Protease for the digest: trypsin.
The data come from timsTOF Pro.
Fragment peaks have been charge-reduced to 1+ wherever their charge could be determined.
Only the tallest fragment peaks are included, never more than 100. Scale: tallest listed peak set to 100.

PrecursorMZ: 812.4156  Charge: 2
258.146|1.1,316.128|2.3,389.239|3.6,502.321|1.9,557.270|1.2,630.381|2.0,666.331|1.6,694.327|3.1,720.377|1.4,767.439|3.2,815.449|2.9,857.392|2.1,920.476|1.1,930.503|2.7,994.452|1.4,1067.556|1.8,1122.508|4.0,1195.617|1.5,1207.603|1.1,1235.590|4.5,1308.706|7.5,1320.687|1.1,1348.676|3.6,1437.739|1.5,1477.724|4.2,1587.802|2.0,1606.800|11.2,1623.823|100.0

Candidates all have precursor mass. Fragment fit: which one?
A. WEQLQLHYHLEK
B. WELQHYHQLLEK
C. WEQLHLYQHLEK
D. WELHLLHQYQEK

The answer is B, WELQHYHQLLEK. Matched b and y ions stand at 9 for A, 18 for B, 11 for C and 6 for D.

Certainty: 0.99
Identified fragments:
mz,ion
258.146,y2-18
316.128,b2
389.239,y3
502.321,y4
557.270,b4
630.381,y5
666.331,b10-17(2+)
694.327,b5
767.439,y6
857.392,b6
930.503,y7
994.452,b7
1067.556,y8
1122.508,b8
1195.617,y9
1207.603,a9
1235.590,b9
1308.706,y10
1320.687,a10
1348.676,b10
1437.739,y11
1477.724,b11
1623.823,prec